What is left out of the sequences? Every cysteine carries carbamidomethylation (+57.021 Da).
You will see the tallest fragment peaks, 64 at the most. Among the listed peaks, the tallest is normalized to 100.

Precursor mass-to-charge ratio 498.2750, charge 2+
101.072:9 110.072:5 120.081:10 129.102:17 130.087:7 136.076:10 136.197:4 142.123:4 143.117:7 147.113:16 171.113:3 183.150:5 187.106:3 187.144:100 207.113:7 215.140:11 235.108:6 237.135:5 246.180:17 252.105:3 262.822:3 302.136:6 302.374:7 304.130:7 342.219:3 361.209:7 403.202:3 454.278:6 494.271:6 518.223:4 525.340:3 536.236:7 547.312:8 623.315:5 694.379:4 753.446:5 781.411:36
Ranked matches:
1. TISFSVDVK | near certain, 99%
Elemental formula: C45H74N10O15 | Calculated monoisotopic mass: 994.5335 Da | Precursor error: +1.9 ppm | Matched intensity: 69% | Species: Saccharomyces cerevisiae | Observed mass: 994.535 Da
Identified fragments:
m/z 147.11: y1
m/z 246.18: y2
m/z 361.21: y3
m/z 547.31: y5
m/z 694.38: y6
m/z 781.41: y7
m/z 215.14: b2
m/z 129.10: y1-H2O
m/z 130.09: y1-NH3
m/z 187.14: a2
m/z 187.11: internal SV
m/z 207.11: internal SF-CO
m/z 235.11: internal SF
m/z 302.14: internal SVD
m/z 120.08: F immonium

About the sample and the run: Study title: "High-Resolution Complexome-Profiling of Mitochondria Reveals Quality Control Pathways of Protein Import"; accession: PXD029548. The analysed material came from Saccharomyces cerevisiae. Experimental condition: material: isolated mitochondria; extract: digitonin-solubilised protein complexes, blue native gel slice; fraction: gel slice 113. Digestion of the proteins employed trypsin. MS/MS acquired on Orbitrap Exploris 480.